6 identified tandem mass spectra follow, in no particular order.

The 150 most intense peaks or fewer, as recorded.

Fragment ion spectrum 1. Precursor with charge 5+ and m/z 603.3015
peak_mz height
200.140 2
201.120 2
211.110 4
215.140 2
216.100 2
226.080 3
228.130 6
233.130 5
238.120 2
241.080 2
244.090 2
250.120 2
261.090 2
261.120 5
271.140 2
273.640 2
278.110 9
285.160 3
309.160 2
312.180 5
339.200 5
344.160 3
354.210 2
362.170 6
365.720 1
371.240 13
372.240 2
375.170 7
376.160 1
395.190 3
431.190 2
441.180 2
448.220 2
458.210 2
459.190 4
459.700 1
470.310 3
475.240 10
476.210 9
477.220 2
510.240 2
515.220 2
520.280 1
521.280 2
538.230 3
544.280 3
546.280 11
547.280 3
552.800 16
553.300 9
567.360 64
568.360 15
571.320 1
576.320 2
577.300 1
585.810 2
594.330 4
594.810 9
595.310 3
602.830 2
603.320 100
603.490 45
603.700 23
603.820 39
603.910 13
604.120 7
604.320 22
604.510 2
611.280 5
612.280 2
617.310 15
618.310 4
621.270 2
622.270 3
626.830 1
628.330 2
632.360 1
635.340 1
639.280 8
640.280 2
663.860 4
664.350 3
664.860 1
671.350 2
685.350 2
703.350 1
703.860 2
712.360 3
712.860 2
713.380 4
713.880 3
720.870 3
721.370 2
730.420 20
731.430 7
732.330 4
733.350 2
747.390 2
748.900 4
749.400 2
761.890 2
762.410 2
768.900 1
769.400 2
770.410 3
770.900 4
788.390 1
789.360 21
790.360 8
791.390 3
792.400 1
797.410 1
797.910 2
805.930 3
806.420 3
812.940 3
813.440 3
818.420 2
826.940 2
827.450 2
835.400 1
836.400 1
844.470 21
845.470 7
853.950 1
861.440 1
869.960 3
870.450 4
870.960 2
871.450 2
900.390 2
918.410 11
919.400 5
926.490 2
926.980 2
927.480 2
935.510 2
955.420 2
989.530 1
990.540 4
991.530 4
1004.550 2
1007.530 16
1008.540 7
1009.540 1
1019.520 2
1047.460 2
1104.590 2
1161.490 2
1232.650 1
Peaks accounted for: 200.140 a2; 211.110 b2-NH3; 228.130 b2; 238.120 y3^2; 244.090 int(GDA); 271.140 int(NGV); 273.640 y4^2; 285.160 b3; 309.160 y5^2; 312.180 y2; 395.190 y7^2; 458.210 y3-NH3; 459.700 y8^2; 475.240 y3; 515.220 y9-H2O^2; 546.280 y4; 547.280 y4+i; 617.310 y5; 618.310 y5+i; 664.350 b13-H2O^2; 703.350 b7-NH3; 732.330 y6; 768.900 b15-NH3^2; 769.400 b15-NH3^2+i; 789.360 y7; 790.360 y7+i; 818.420 b16-NH3^2; 826.940 b16^2; 853.950 b17-NH3^2; 900.390 y8-H2O; 918.410 y8; 926.490 b18^2; 991.530 a10; 1019.520 b10; 1047.460 y9; 1161.490 y10
Top candidate: LNGVQAHELGLVNHAVAQNEEGDAAYHR (0.90)
Modifications: none | Backbone bonds with an ion: 13 of 27 | Order not shown by the fragments: L1-N2, V4-G10, L11-V16, A17-Q18, H27-R28

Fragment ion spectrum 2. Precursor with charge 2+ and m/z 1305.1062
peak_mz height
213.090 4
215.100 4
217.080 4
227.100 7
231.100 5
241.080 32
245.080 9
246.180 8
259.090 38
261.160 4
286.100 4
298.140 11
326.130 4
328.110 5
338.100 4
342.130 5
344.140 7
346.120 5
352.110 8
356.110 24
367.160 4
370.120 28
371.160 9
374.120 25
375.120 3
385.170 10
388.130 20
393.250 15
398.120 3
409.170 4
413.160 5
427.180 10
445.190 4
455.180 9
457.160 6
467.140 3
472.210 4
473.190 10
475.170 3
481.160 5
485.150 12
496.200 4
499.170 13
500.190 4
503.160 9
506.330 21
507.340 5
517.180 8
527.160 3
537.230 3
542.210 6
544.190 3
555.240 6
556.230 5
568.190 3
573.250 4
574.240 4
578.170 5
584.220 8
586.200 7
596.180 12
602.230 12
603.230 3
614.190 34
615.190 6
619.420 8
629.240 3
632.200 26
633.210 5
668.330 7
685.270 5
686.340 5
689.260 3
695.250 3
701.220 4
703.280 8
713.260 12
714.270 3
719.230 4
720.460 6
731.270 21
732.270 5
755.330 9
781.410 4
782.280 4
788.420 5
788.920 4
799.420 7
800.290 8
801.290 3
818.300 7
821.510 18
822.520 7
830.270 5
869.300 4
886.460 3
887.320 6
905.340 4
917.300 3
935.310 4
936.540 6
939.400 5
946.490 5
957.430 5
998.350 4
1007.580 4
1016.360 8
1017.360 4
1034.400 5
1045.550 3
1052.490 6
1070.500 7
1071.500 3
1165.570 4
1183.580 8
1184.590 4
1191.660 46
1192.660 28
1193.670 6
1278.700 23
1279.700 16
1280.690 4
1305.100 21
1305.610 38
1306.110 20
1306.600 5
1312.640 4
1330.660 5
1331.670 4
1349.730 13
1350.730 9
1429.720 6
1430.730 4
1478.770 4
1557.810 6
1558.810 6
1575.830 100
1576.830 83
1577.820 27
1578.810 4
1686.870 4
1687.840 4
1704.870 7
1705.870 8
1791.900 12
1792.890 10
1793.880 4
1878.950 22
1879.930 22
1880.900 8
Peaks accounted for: 217.080 int(SE); 231.100 a2; 241.080 b2-H2O; 246.180 y2; 259.090 b2; 261.160 int(LF); 298.140 int(PEA); 356.110 int(EED-H2O); 370.120 b3-H2O; 374.120 int(EED); 375.120 int(EED)+i; 385.170 int(PEAS); 388.130 b3; 393.250 y3; 427.180 int(EPEA); 473.190 int(EEDV); 499.170 b4-H2O; 503.160 int(EEED); 506.330 y4; 517.180 b4; 573.250 int(PSADTT); 614.190 b5-H2O; 615.190 b5-H2O+i; 619.420 y5; 632.200 b5; 703.280 a6; 713.260 b6-H2O; 714.270 b6-H2O+i; 720.460 y6; 731.270 b6; 732.270 b6+i; 788.420 y15^2; 788.920 y15^2+i; 800.290 b7-H2O; 801.290 b7-H2O+i; 818.300 b7; 821.510 y7; 822.520 y7+i; 887.320 b8-H2O; 905.340 b8; 936.540 y8; 1007.580 y9; 1016.360 b9-H2O; 1017.360 b9-H2O+i; 1034.400 b9; 1191.660 y11; 1192.660 y11+i; 1193.670 y11+2i; 1278.700 y12; 1279.700 y12+i; 1305.100 precursor^2; 1305.610 precursor^2+i; 1306.110 precursor^2+2i; 1349.730 y13; 1350.730 y13+i; 1478.770 y14; 1557.810 y15-H2O; 1558.810 y15-H2O+i; 1575.830 y15; 1576.830 y15+i; 1577.820 y15+2i; 1578.810 y15+3i; 1686.870 y16-H2O; 1687.840 y16-NH3; 1704.870 y16; 1705.870 y16+i; 1791.900 y17; 1792.890 y17+i; 1793.880 y17+2i; 1878.950 y18
Top candidate: EEEEDVSSEPEASPSADTTILFVK (0.99)
Modifications: none | Backbone bonds with an ion: 20 of 23 | Order not shown by the fragments: P14-S15, V23-K24

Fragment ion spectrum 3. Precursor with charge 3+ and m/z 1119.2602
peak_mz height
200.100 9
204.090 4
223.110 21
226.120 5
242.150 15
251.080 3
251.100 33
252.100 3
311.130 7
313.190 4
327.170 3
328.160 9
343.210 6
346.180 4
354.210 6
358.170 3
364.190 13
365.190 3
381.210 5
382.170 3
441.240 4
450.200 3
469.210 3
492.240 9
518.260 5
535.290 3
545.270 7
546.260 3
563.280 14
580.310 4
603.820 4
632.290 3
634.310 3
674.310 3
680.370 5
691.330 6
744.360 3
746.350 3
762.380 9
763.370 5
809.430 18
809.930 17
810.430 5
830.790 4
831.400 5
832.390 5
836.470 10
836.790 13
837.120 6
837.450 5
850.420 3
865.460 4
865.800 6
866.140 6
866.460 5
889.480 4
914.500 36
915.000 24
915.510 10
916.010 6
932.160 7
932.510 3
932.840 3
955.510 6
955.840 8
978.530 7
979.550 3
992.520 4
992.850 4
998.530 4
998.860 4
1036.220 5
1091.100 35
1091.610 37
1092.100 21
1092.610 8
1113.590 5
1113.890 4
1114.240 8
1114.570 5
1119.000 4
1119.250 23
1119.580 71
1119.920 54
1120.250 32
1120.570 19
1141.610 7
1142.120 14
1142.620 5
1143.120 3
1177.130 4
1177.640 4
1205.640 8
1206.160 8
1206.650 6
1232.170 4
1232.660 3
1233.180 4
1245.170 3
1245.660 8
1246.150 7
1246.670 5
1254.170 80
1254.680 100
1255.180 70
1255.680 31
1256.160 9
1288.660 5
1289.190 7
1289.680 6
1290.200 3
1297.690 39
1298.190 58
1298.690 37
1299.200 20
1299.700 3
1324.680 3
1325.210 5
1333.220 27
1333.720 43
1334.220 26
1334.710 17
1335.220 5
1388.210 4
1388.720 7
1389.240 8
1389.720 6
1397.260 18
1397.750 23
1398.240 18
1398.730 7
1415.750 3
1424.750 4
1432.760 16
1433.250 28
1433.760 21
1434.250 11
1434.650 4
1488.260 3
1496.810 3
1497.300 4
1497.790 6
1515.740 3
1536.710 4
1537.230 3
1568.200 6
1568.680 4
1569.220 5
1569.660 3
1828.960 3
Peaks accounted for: 223.110 a2; 226.120 int(PQ); 242.150 int(LQ); 251.100 b2; 328.160 int(QAQ); 343.210 y3; 346.180 b3-H2O; 354.210 int(PQK); 358.170 int(AQAS); 364.190 b3; 365.190 b3+i; 492.240 b4; 545.270 b5-H2O; 546.260 b5-NH3; 563.280 b5; 603.820 y10^2; 674.310 b6-NH3; 691.330 b6; 744.360 b7-H2O; 762.380 b7; 809.430 y14^2; 809.930 y14^2+i; 810.430 y14^2+2i; 831.400 b8-H2O; 832.390 b8-NH3; 914.500 y16^2; 915.000 y16^2+i; 978.530 y17^2; 1091.100 y19^2; 1091.610 y19^2+i; 1113.590 precursor-NH3^3; 1119.250 precursor^3; 1119.580 precursor^3+i; 1119.920 precursor^3+2i; 1120.250 precursor^3+3i; 1141.610 y20^2; 1142.120 y20^2+i; 1142.620 y20^2+2i; 1143.120 y20^2+3i; 1177.130 y21^2; 1177.640 y21^2+i; 1205.640 y22^2; 1245.170 y23-H2O^2; 1245.660 y23-NH3^2; 1254.170 y23^2; 1254.680 y23^2+i; 1255.180 y23^2+2i; 1255.680 y23^2+3i; 1288.660 y11-NH3; 1289.190 y24-NH3^2; 1297.690 y24^2; 1298.190 y24^2+i; 1298.690 y24^2+2i; 1299.200 y24^2+3i; 1324.680 y25-NH3^2; 1333.220 y25^2; 1333.720 y25^2+i; 1334.220 y25^2+2i; 1388.210 y26-H2O^2; 1388.720 y26-H2O^2+i; 1397.260 y26^2; 1397.750 y26^2+i; 1398.240 y26^2+2i; 1398.730 y26^2+3i; 1432.760 y27^2; 1433.250 y27^2+i; 1433.760 y27^2+2i; 1434.250 y27^2+3i; 1488.260 y28-NH3^2; 1496.810 y28^2; 1497.300 y28^2+i; 1497.790 y28^2+2i
Top candidate: SYLQAQASPGATPQKPLPQSVMYIATQRPAR (0.99)
Modifications: none | Backbone bonds with an ion: 16 of 30 | Order not shown by the fragments: S1-Y2, P13-Q14, P16-L17, P18-V21, M22-R28, P29-R31

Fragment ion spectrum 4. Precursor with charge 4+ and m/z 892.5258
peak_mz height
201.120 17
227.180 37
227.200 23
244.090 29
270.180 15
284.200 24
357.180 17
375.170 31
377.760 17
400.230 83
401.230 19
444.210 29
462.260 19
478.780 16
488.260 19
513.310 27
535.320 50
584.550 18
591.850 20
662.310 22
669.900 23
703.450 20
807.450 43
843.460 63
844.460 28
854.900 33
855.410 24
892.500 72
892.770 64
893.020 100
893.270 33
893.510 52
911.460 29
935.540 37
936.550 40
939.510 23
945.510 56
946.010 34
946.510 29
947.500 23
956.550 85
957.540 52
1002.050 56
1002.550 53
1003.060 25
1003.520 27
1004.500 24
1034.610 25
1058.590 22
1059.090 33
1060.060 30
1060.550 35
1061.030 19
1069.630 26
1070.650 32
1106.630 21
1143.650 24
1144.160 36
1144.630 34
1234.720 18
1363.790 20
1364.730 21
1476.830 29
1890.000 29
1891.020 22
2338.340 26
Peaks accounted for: 270.180 int(LVG); 375.170 b3; 400.230 y3; 401.230 y3+i; 488.260 b4; 513.310 y4; 807.450 y6; 843.460 b7; 844.460 b7+i; 935.540 y7; 936.550 y7+i; 939.510 b8-NH3; 945.510 y15^2; 946.010 y15^2+i; 946.510 y15^2+2i; 956.550 b8; 1002.050 y16^2; 1002.550 y16^2+i; 1003.060 y16^2+2i; 1034.610 y8; 1058.590 y17^2; 1059.090 y17^2+i; 1069.630 b9; 1106.630 y18-NH3^2; 1143.650 y19^2; 1144.160 y19^2+i; 1234.720 y10; 1363.790 y11; 1476.830 y12; 1890.000 y15
Top candidate: M[Oxidation]NLILELLLLVGIIIYSYLESLVKFFIPQR (0.99)
Modifications: oxidation on M1 | Backbone bonds with an ion: 17 of 29 | Order not shown by the fragments: M1-L3, L5-L7, L10-V11, G12-I13, Y16-Y18, S21-L22, P28-R30

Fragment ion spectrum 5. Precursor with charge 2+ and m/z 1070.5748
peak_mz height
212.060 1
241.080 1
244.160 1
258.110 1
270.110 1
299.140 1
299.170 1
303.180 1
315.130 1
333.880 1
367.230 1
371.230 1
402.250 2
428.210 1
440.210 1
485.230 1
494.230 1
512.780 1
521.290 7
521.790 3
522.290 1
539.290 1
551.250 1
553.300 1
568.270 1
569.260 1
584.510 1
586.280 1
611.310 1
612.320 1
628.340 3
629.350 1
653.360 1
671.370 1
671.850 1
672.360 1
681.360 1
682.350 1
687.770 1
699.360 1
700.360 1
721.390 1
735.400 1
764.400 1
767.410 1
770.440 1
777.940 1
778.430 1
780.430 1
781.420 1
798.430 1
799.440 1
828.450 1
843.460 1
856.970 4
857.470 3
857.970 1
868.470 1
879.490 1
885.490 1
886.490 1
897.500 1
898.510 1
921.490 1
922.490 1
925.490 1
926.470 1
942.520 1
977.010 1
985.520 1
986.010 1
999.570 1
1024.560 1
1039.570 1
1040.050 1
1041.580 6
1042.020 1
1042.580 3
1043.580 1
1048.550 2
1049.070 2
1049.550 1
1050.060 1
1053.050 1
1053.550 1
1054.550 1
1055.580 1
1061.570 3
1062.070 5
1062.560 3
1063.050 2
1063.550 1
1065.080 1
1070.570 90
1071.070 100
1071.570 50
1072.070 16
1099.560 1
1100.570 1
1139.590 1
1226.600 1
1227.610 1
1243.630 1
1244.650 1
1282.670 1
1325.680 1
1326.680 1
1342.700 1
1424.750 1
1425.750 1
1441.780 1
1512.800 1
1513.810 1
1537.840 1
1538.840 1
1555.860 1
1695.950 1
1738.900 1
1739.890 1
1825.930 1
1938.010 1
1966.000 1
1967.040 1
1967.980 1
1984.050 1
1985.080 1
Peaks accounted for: 258.110 int(QE); 299.170 b3; 303.180 y2; 315.130 int(QEG); 371.230 int(GTLV); 402.250 y3; 428.210 b4; 485.230 b5; 568.270 b6-H2O; 569.260 b6-NH3; 586.280 b6; 611.310 y5-NH3; 628.340 y5; 671.370 a7; 671.850 y12^2; 681.360 b7-H2O; 682.350 b7-NH3; 699.360 b7; 700.360 b7+i; 721.390 y13^2; 767.410 y6-NH3; 770.440 a8; 777.940 y14^2; 780.430 b8-H2O; 781.420 b8-NH3; 798.430 b8; 799.440 b8+i; 828.450 y15^2; 856.970 y16^2; 857.470 y16^2+i; 857.970 y16^2+2i; 868.470 y7-NH3; 879.490 b9-H2O; 885.490 y7; 886.490 y7+i; 897.500 b9; 898.510 b9+i; 921.490 y17^2; 925.490 y8-NH3; 942.520 y8; 977.010 y18-NH3^2; 985.520 y18^2; 1024.560 y9-NH3; 1041.580 y9; 1042.580 y9+i; 1043.580 y9+2i; 1061.570 precursor-H2O^2; 1062.070 precursor-NH3^2; 1070.570 precursor^2; 1071.070 precursor^2+i; 1071.570 a11; 1099.560 b11; 1100.570 b11+i; 1139.590 y10-NH3; 1226.600 y11-NH3; 1227.610 y11-NH3+i; 1243.630 y11; 1325.680 y12-NH3; 1326.680 y12-NH3+i; 1342.700 y12; 1424.750 y13-NH3; 1425.750 y13-NH3+i; 1441.780 y13; 1512.800 b15; 1513.810 b15+i; 1537.840 y14-NH3; 1538.840 y14-NH3+i; 1738.900 b17; 1739.890 b17+i; 1966.000 b19
Top candidate: GLQEGTLVVSDVGTRPEVQR (0.99)
Modifications: none | Backbone bonds with an ion: 15 of 19 | Order not shown by the fragments: G1-L2, S10-D11, T14-R15, P16-E17

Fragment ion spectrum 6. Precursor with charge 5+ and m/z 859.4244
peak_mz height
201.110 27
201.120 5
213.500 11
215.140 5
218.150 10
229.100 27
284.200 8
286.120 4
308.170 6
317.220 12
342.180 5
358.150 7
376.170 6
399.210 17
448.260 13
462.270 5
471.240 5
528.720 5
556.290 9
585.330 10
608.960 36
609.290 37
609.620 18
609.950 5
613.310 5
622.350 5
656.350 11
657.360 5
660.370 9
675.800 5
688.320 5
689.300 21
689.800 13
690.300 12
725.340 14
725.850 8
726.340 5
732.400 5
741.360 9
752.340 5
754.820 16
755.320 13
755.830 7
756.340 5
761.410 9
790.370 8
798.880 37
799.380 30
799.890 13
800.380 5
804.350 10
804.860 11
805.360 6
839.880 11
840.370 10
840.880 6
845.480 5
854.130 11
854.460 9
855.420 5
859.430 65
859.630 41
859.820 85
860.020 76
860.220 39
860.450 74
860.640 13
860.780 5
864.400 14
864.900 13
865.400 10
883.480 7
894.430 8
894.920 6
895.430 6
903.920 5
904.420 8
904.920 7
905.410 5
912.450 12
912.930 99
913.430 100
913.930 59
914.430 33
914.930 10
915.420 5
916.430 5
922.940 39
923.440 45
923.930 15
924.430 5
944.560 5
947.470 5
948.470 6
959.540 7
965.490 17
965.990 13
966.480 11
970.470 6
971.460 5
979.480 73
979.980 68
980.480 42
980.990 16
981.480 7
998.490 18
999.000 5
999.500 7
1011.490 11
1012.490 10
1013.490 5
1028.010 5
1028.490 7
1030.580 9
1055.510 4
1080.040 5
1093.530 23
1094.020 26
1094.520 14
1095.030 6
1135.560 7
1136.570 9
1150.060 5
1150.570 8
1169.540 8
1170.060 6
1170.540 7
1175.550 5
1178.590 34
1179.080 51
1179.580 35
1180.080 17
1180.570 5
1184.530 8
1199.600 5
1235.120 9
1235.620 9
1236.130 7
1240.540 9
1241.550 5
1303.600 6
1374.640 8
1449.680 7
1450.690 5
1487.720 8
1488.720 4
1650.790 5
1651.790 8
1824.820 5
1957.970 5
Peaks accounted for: 201.120 y2-NH3; 218.150 y2; 229.100 int(PM); 308.170 int(HGI); 317.220 y3; 358.150 int(YHG); 376.170 int(PMF); 448.260 y4; 556.290 b5; 608.960 y16^3; 609.290 y16^3+i; 609.620 y16^3+2i; 609.950 y16^3+3i; 613.310 b6; 656.350 y6; 688.320 y12-NH3^2; 725.340 y13^2; 741.360 b8; 790.370 y14-NH3^2; 798.880 y14^2; 799.380 y14^2+i; 855.420 b9; 864.400 y15^2; 864.900 y15^2+i; 865.400 y15^2+2i; 883.480 y8; 894.430 b17^2; 903.920 y16-H2O^2; 904.420 y16-NH3^2; 904.920 y16-NH3^2+i; 912.450 b10; 912.930 y16^2; 913.430 y16^2+i; 913.930 y16^2+2i; 914.430 y16^2+3i; 922.940 b18^2; 923.440 b18^2+i; 970.470 b19-H2O^2; 979.480 b19^2; 979.980 b19^2+i; 980.480 b19^2+2i; 980.990 b19^2+3i; 998.490 y9; 999.500 y9+i; 1011.490 b11; 1012.490 b11+i; 1013.490 b11+2i; 1028.010 b20^2; 1093.530 b21^2; 1135.560 y10; 1136.570 y10+i; 1150.060 b22^2; 1150.570 b22^2+i; 1170.060 b23-NH3^2; 1175.550 b33^3; 1178.590 b23^2; 1235.120 b24^2; 1235.620 b24^2+i; 1236.130 b24^2+2i; 1303.600 b13; 1374.640 b14; 1449.680 y13; 1450.690 y13+i; 1487.720 b15; 1488.720 b15+i; 1650.790 b16; 1651.790 b16+i; 1824.820 y16; 1957.970 b19
Top candidate: AFVTHGGANGVYEAIYHGIPMIGIPMFGEQHDNIAHMVAK (0.99)
Modifications: none | Backbone bonds with an ion: 29 of 39 | Order not shown by the fragments: A1-H5, G7-A8, Y12-E13, G28-Q30, A35-H36, A39-K40

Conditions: In terms of species, the sample is from Rattus norvegicus. The study compares the hepatotoxicity of 3-n-butylphthalide and its major metabolites in primary human and rat hepatocytes, and maps covalent protein adducts formed by the reactive metabolite 3-OH-NBP. It also tests whether glutathione or N-acetylcysteine reduces these adducts. The single deposited run appears to be a control sample from rat hepatocytes. Primary rat hepatocyte proteins digested and analysed by LC-MS/MS on a Q Exactive HF-X to identify 3-OH-NBP-modified Cys, Lys and Ser sites. Proteins were subjected to digestion with trypsin. Acquisition was done on Q Exactive HF-X.